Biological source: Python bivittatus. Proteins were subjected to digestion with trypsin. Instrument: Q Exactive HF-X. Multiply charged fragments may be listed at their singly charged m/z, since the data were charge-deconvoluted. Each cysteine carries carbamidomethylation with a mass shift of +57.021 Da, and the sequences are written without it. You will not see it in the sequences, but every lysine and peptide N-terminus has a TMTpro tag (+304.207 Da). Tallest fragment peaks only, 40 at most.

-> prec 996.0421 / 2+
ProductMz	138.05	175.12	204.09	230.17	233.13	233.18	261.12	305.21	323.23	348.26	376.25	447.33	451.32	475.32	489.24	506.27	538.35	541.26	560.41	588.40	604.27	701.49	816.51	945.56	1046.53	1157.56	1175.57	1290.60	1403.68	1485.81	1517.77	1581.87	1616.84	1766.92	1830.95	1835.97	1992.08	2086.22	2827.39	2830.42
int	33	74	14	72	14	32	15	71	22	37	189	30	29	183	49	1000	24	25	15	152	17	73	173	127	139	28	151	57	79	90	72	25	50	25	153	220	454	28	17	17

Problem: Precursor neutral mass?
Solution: 1990.070 Da, obtained as 2 × (m/z − 1.00728).

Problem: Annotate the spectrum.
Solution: y1 = 175.12; internal PY-28 = 233.13; internal PY = 261.12; tag ion = 305.21; a1 = 348.26; b1 = 376.25; a2 = 447.33; b2 = 475.32; y4-17 = 489.24; y4 = 506.27; internal PTAGVD = 541.26; a3 = 560.41; b3 = 588.40; y5-17 = 604.27; b4 = 701.49; b5 = 816.51; b6 = 945.56; y10 = 1046.53; y11-18 = 1157.56; y11 = 1175.57; y12 = 1290.60; y13 = 1403.68; b12 = 1485.81

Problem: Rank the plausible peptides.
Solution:
- AVILDEPTAGVDPYAR: 99%